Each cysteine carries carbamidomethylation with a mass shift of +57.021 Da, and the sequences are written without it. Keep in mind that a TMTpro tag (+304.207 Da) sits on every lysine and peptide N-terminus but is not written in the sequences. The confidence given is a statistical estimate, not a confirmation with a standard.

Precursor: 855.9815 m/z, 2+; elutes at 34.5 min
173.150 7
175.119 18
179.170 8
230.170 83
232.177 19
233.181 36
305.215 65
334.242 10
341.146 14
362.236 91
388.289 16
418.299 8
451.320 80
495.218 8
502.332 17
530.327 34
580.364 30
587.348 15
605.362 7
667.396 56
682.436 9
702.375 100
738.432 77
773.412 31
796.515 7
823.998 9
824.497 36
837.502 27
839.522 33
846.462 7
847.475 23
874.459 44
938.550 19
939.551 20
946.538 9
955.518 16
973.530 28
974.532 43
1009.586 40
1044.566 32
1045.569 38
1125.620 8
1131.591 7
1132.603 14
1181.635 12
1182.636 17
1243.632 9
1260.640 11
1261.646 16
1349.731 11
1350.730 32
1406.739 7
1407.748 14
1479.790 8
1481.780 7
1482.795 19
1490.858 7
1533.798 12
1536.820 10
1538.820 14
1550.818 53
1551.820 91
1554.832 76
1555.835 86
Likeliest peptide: GPAGDATVASEK
Certainty: confident
Mods: only the fixed ones | Elemental formula: C61[13C]14H125N15[15N]4O25 | Monoisotopic mass: 1709.9445 Da | Precursor mass error: +2.3 ppm | Intensity explained: 55% | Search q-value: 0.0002 | Source protein: Neutral amino acid transporter B(0) (SLC1A5, Q15758) | Residues: 526-537
Interpreted peaks:
305.215: tag ion
334.242: a1
341.146: int. PAGD
362.236: b1
451.320: y1
502.332: a3
530.327: b3
580.364: y2
587.348: b4
667.396: y3
702.375: b5
738.432: y4
773.412: b6
837.502: y5
846.462: a7
847.475: parent-NH3^2+
874.459: b7
938.550: y6
939.551: y6 M+1
955.518: b8-H2O
973.530: b8
1009.586: y7
1044.566: b9
1045.569: b9 M+1
1131.591: b10
1181.635: y9
1182.636: y9 M+1
1260.640: b11
1261.646: b11 M+1
1349.731: y11

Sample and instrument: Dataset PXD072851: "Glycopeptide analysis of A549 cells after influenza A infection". The sample: organism: Homo sapiens; influenza A virus; strain: A549; material: cells; fraction: F14. Cleavage enzyme: trypsin. These are HCD spectra.